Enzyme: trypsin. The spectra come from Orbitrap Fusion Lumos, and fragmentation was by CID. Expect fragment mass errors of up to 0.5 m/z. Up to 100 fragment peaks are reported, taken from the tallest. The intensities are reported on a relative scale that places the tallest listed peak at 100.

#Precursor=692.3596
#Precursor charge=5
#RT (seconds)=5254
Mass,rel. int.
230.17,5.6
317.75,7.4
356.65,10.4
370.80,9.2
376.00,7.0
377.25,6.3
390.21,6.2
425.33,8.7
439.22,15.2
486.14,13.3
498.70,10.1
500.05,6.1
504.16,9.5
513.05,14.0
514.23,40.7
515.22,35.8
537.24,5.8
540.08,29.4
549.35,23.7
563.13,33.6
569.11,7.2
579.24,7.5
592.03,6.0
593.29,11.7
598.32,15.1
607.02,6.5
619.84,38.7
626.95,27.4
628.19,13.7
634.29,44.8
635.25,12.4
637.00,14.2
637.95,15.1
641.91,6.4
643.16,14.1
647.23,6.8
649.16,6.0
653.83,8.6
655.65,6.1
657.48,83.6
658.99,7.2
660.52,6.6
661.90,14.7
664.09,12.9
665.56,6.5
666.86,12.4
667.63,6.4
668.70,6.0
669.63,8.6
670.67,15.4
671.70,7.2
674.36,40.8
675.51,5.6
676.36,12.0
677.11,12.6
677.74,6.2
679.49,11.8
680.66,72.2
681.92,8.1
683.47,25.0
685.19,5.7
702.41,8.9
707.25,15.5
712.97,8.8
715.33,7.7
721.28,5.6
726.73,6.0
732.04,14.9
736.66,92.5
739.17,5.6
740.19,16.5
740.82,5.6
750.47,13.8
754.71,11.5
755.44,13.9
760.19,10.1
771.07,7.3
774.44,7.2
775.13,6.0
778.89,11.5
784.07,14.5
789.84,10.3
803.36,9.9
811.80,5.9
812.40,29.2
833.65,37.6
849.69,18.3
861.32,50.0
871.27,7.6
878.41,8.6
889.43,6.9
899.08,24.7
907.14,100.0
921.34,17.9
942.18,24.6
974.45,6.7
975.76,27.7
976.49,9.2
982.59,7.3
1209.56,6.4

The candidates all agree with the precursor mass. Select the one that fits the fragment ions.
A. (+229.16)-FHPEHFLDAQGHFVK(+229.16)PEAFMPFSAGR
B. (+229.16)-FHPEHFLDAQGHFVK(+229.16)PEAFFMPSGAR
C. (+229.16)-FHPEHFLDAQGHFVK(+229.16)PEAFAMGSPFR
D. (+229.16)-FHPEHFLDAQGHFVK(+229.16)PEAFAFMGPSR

Answer: A
The counts of b and y ions that match are 31 for A, 26 for B, 26 for C and 25 for D.

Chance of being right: 99%
Peak labels: 317.75 = y6(2+), 370.80 = b4(2+), 377.25 = b1, 390.21 = y4, 439.22 = b5(2+), 513.05 = b6(2+), 514.23 = b2, 537.24 = y5, 593.29 = b3-18, 626.95 = b8(2+), 634.29 = y6, 635.25 = y6+i, 740.19 = b4, 784.07 = y12(2+), 833.65 = y13(2+), 861.32 = y21(3+), 907.14 = y14(2+), 975.76 = y15(2+), 1209.56 = y11